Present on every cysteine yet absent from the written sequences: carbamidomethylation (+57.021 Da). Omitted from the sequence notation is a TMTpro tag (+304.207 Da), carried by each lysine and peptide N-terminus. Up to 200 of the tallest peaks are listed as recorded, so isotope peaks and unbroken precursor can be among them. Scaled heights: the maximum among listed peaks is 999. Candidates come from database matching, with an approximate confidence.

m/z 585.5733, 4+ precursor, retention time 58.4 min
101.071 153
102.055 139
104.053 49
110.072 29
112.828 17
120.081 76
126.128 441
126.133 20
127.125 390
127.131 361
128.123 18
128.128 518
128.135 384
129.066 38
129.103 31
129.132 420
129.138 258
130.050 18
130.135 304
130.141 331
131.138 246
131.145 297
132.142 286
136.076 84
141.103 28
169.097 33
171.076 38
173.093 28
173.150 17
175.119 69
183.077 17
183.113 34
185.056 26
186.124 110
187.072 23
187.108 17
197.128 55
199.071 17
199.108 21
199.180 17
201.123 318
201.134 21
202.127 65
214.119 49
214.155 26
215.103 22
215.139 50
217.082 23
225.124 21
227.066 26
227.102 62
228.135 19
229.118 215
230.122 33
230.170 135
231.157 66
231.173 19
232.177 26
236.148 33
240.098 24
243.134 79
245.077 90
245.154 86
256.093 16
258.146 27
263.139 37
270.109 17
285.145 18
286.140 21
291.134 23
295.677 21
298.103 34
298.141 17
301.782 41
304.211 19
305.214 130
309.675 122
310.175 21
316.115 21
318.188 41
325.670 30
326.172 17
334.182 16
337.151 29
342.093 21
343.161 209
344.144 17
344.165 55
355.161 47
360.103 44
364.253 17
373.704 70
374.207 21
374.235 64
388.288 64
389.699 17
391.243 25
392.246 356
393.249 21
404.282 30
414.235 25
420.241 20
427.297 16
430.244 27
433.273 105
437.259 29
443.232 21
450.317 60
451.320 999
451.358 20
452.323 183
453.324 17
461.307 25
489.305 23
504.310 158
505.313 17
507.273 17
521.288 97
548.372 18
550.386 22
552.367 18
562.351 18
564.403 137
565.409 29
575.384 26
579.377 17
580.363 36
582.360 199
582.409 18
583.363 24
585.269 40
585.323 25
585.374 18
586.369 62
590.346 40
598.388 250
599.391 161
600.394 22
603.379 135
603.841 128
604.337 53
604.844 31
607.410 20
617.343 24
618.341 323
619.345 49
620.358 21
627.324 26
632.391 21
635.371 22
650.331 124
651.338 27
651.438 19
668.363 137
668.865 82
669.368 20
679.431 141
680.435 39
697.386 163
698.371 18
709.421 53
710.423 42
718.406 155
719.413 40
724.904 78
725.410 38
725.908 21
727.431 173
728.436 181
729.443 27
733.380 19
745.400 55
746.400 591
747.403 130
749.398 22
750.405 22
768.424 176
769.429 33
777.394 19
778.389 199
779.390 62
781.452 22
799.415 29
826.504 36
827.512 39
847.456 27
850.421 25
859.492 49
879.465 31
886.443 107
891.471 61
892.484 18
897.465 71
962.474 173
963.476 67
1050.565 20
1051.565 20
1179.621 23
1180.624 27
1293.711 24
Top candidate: SEEQLLEGGDRELQK
Probability: 95%
Close rivals: SEEQLLEGGDREQLK (5%)
These differ by one swap of neighbours.
Mods: only the fixed ones; Molecular formula: C87[13C]14H169N23[15N]4O35; Calculated mass: 2338.2625 Da; Matched intensity: 45%; Cleavages seen: 10 of 14; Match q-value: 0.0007; Measured neutral mass: 2338.264 Da; Stretches of unproven order: G8-D10, R11-L13
Fragment matches (best match):
imm. Q: 101.07
imm. E: 102.06
reporter ion: 126.13
reporter ion: 126.13
reporter ion: 127.13
reporter ion: 127.13
reporter ion: 128.12
reporter ion: 128.13
reporter ion: 128.14
reporter ion: 129.13
reporter ion: 129.14
reporter ion: 130.14
reporter ion: 130.14
reporter ion: 131.14
reporter ion: 131.15
reporter ion: 132.14
whole tag: 305.21
a1: 364.25
b1: 392.25
b1 iso1: 393.25
y1: 451.32
y1 iso1: 452.32
y1 iso2: 453.32
y5^2: 489.31
b2: 521.29
y2-17: 562.35
y2: 579.38
y8^2: 603.84
b3: 650.33
b3 iso1: 651.34
y9^2: 668.36
y9^2 iso1: 668.87
y9^2 iso2: 669.37
y10^2: 724.90
y10^2 iso1: 725.41
y10^2 iso2: 725.91
b4: 778.39
b4 iso1: 779.39
y11^2: 781.45
b5: 891.47
Probably mixed in: SPEQIEADMK [z=3] - y2 582.36, b3 618.34, y3 697.39, b4 746.40, y4 768.42, y5 897.47

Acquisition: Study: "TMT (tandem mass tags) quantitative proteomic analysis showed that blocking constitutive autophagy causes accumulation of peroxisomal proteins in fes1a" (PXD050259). This sample is of Arabidopsis thaliana origin. Sample details: material: seedlings; medium: MS solid medium. Peptides were produced with trypsin as the protease. Recorded with HCD fragmentation (instrument: Q Exactive HF).